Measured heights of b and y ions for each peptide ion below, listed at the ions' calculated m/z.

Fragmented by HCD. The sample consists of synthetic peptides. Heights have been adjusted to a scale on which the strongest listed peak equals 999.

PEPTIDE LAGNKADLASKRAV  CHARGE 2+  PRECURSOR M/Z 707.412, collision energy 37
185.1284 236 b_2
242.1499 90 b_3
345.2245 88 y_3
356.1928 84 b_4
473.3195 75 y_4
484.2878 44 b_5
529.8195 124 y_10^2+
555.3250 85 b_6
560.3515 223 y_5
586.8409 59 y_11^2+
613.3542 45 b_12^2+
615.3517 201 y_12^2+
631.3886 350 y_6
650.8702 253 y_13^2+
670.3519 95 b_7
744.4727 608 y_7
783.4359 21 b_8
859.4996 627 y_8
930.5367 999 y_9
1058.6317 203 y_10
1172.6746 35 y_11
1229.6960 140 y_12
1300.7332 24 y_13

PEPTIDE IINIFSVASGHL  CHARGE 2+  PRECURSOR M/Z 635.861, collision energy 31
132.1019 7 y_1
227.1754 429 b_2
269.1608 236 y_2
326.1823 155 y_3
341.2183 855 b_3
413.2143 260 y_4
454.3024 85 b_4
484.2514 345 y_5
583.3198 173 y_6
601.3708 11 b_5
670.3519 495 y_7
817.4203 999 y_8
930.5043 233 y_9
1044.5472 713 y_10
1157.6313 63 y_11

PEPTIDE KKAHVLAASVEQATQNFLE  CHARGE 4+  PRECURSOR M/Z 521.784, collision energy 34
129.1022 251 b_2^2+
148.0604 999 y_1
250.1658 10 b_7^3+
257.1972 9 b_2
261.1445 220 y_2
282.6844 18 b_5^2+
328.2343 8 b_3
339.2265 73 b_6^2+
374.7451 79 b_7^2+
378.8925 25 b_11^3+
408.2129 15 y_3
410.2636 113 b_8^2+
421.5787 30 b_12^3+
453.7796 263 b_9^2+
465.2932 27 b_4
478.9403 46 b_14^3+
503.3138 253 b_10^2+
521.6265 24 b_15^3+
559.6408 27 b_16^3+
564.3616 43 b_5
567.8351 270 b_11^2+
608.6636 14 b_17^3+
631.8644 155 b_12^2+
667.3830 161 b_13^2+
677.4457 31 b_6
717.9068 86 b_14^2+
748.4828 31 b_7
781.9361 87 b_15^2+
819.5200 34 b_8
838.9576 136 b_16^2+
906.5519 24 b_9
912.4918 34 b_17^2+
1005.6204 17 b_10
1134.6630 18 b_11

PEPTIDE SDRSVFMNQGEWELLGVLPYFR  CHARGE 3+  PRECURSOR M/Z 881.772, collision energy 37
175.1190 151 y_1
291.6554 26 y_4^2+
322.1874 44 y_2
348.1974 27 y_5^2+
359.1674 52 b_3
446.1994 38 b_4
533.2427 42 b_9^2+
545.2678 125 b_5
561.7535 33 b_10^2+
582.3035 524 y_4
692.3362 146 b_6
695.3875 332 y_5
719.3145 69 b_12^2+
783.8357 82 b_13^2+
794.4559 169 y_6
823.3767 153 b_7
840.3777 31 b_14^2+
851.4774 999 y_7
937.4196 85 b_8
964.5615 365 y_8
1065.4781 70 b_9
1077.6455 146 y_9
1122.4996 69 b_10
1206.6881 77 y_10
1251.5422 324 b_11
1392.7675 45 y_11
1437.6216 60 b_12
1566.6642 60 b_13
1679.7483 31 b_14

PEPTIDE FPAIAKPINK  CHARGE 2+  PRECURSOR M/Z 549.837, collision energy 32
147.1128 346 y_1
245.1284 272 b_2
261.1557 178 y_2
316.1656 244 b_3
392.2580 45 y_7^2+
427.7766 99 y_8^2+
429.2496 91 b_4
471.2926 420 y_4
476.3029 999 y_9^2+
500.2867 39 b_5
599.3875 122 y_5
628.3817 33 b_6
670.4246 329 y_6
783.5087 237 y_7
838.5186 49 b_8
854.5458 394 y_8
951.5986 54 y_9

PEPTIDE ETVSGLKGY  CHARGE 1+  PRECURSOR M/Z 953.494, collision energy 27
231.0975 31 b_2
330.1660 45 b_3
367.1976 999 y_3
417.1980 65 b_4
474.2195 213 b_5
480.2816 157 y_4
537.3031 207 y_5
587.3035 355 b_6
624.3351 420 y_6
715.3985 164 b_7
723.4036 130 y_7
772.4199 467 b_8
824.4512 101 y_8

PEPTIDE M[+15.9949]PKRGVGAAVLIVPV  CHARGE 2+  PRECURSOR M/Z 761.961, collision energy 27
215.1390 692 y_2
245.0954 10 b_2
314.2074 91 y_3
442.7422 20 b_9^2+
492.2764 135 b_10^2+
529.2915 5 b_4
548.8184 620 b_11^2+
605.3605 999 b_12^2+
654.8947 925 b_13^2+
685.3814 14 b_6
703.4210 18 b_14^2+
813.4399 14 b_8
884.4771 18 b_9
983.5455 39 b_10
1096.6295 57 b_11
1209.7136 77 b_12
1308.7820 328 b_13

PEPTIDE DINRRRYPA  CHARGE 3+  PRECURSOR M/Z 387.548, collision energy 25
187.1077 818 y_2
229.1183 295 b_2
350.1711 316 y_3
466.7623 342 y_7^2+
487.7676 999 b_7^2+

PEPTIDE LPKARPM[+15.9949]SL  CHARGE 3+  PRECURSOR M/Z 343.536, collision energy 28
132.1019 464 y_1
170.1232 15 b_3^2+
211.1441 208 b_2
219.1339 236 y_2
283.6923 90 b_5^2+
332.2187 68 b_6^2+
339.2391 32 b_3
405.7364 880 b_7^2+
409.7313 191 y_7^2+
449.2524 957 b_8^2+
458.2577 999 y_8^2+
463.2221 61 y_4
566.3773 42 b_5
619.3232 64 y_5
690.3604 734 y_6
810.4655 42 b_7
818.4553 468 y_7

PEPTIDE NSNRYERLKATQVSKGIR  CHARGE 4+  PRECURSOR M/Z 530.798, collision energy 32
175.1190 309 y_1
202.0822 20 b_2
237.1634 32 y_4^2+
263.1643 18 y_7^3+
280.6794 164 y_5^2+
288.2030 40 y_2
330.2136 79 y_6^2+
345.1773 42 b_8^3+
345.2245 559 y_3
394.2429 19 y_7^2+
445.2372 20 b_11^3+
452.9526 41 y_12^3+
460.7203 91 b_7^2+
473.3195 341 y_4
487.9234 37 b_12^3+
517.2623 48 b_8^2+
520.9462 98 b_13^3+
544.3328 25 y_10^2+
549.9569 47 b_14^3+
560.3515 999 y_5
581.3098 55 b_9^2+
592.6552 66 b_15^3+
600.8748 23 y_11^2+
611.6624 29 b_16^3+
616.8284 52 b_10^2+
640.3693 40 y_16^3+
667.3522 91 b_11^2+
731.3815 402 b_12^2+
780.9157 127 b_13^2+
787.4785 44 y_7
824.4317 86 b_14^2+

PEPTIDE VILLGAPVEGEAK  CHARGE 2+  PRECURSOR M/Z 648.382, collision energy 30
147.1128 65 y_1
213.1598 798 b_2
218.1499 28 y_2
326.2438 531 b_3
347.1925 11 y_3
365.1925 39 y_7^2+
400.7111 13 y_8^2+
404.2140 85 y_4
439.3279 35 b_4
496.3493 17 b_5
533.2566 62 y_5
542.3058 17 y_11^2+
729.3777 545 y_7
800.4149 137 y_8
857.4363 999 y_9
970.5204 463 y_10
1083.6045 369 y_11

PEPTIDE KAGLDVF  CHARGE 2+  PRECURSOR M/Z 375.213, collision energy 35
166.0863 999 y_1
200.1394 33 b_2
257.1608 39 b_3
265.1547 20 y_2
370.2449 99 b_4
485.2718 426 b_5
584.3402 97 b_6

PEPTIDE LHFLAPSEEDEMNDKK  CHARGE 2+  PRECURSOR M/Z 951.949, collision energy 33
147.1128 25 y_1
251.1503 999 b_2
275.2078 56 y_2
390.2347 26 y_3
398.2187 973 b_3
504.2776 51 y_4
511.3027 190 b_4
582.3398 277 b_5
635.3181 68 y_5
661.2825 29 y_11^2+
764.3607 72 y_6
879.3876 50 y_7
895.4067 41 y_15^2+
1008.4302 43 y_8
1137.4729 41 y_9
1224.5049 39 y_10
1268.5793 25 b_11
1321.5576 570 y_11
1392.5947 221 y_12
1505.6788 128 y_13
1652.7472 163 y_14

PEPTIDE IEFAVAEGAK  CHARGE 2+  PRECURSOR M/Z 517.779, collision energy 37
147.1128 160 y_1
218.1499 103 y_2
243.1339 999 b_2
275.1714 664 y_3
287.6634 10 y_6^2+
390.2024 89 b_3
396.7162 9 y_8^2+
404.2140 396 y_4
461.2375 15 y_9^2+
461.2395 15 b_4
475.2511 831 y_5
574.3195 592 y_6
645.3566 589 y_7
792.4250 986 y_8
921.4677 313 y_9